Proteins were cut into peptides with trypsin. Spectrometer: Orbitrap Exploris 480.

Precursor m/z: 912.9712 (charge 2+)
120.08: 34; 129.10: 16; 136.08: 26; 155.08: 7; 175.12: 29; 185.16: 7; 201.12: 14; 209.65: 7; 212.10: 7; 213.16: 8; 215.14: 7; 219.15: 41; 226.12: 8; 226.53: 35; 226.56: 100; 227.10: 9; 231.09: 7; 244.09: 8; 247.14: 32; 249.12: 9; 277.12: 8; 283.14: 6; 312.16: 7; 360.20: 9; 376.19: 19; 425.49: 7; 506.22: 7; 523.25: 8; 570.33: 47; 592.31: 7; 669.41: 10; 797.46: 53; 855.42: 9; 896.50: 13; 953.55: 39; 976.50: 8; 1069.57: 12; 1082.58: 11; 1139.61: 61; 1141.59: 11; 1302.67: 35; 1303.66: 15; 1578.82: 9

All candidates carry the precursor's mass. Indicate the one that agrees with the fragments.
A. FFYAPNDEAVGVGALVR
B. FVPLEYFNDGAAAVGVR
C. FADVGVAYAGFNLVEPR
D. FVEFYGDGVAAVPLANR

Selected: D, FVEFYGDGVAAVPLANR. How many b and y ions match? 1 for A, 3 for B, 1 for C and 11 for D.

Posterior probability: 99%
Fragment assignments:
- 120.08: F immonium
- 136.08: Y immonium
- 175.12: y1
- 219.15: a2
- 247.14: b2
- 249.12: internal-EF-CO
- 277.12: internal-EF
- 360.20: y3
- 376.19: b3
- 523.25: b4
- 570.33: y5
- 669.41: y6
- 1082.58: y11
- 1139.61: y12
- 1302.67: y13
- 1578.82: y15